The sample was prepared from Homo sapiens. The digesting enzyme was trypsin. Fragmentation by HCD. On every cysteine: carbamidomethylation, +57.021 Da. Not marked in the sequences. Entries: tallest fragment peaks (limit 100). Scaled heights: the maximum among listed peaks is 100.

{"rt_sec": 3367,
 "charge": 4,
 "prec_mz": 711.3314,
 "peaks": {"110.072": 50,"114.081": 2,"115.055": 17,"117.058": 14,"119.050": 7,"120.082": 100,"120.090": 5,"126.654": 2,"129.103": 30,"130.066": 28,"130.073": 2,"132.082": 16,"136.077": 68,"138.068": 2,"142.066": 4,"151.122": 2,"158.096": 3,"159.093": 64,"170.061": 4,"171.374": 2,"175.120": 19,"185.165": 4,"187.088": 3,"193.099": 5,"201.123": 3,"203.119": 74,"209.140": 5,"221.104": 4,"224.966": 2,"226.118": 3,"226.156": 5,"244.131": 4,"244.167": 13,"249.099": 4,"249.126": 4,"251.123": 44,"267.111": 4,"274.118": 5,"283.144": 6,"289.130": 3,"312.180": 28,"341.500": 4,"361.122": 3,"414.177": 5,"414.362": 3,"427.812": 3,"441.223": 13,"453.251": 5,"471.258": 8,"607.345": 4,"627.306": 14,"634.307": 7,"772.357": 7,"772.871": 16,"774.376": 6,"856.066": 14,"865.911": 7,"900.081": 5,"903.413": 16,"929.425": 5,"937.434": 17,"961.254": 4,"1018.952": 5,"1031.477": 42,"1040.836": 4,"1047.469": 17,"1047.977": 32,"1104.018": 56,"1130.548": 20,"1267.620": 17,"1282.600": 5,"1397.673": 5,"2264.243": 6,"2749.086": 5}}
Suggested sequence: FMNDKLGYGSWFEHVQEFWEHR, 99%
Monoisotopic mass: 2841.2758 Da; Cleavages seen: 15 of 21; From protein: Sulfotransferase 4A1 (SULT4A1, Q9BR01); Protein's organism: Homo sapiens; Observed mass: 2841.296 Da; Residues the ladder does not order: F1-M2, N3-K5, G9-W11, F12-E13
Ion assignments: 175.120 [y(1)] | 312.180 [y(2)] | 441.223 [y(3)] | 627.306 [y(4)] | 774.376 [y(5)] | 903.413 [y(6)] | 1031.477 [y(7)] | 1130.548 [y(8)] | 1267.620 [y(9)] | 634.307 [y(9)^2] | 772.357 [y(11)^2] | 937.434 [y(14)^2] | 1018.952 [y(15)^2] | 1047.469 [y(16)^2] | 1104.018 [y(17)^2] | 1282.600 [y(20)^2] | 158.096 [y(1)-NH3] | 251.123 [a(2)] | 244.131 [int(DK)] | 249.099 [int(EH-H2O)] | 267.111 [int(EH)] | 274.118 [int(SW)] | 361.122 [int(MND)] | 414.177 [int(FEH)] | 471.258 [int(NDKL)] | 110.072 [immonium H] | 120.082 [immonium F] | 136.077 [immonium Y] | 159.093 [immonium W] | 1047.977 [y(16)^2 iso1]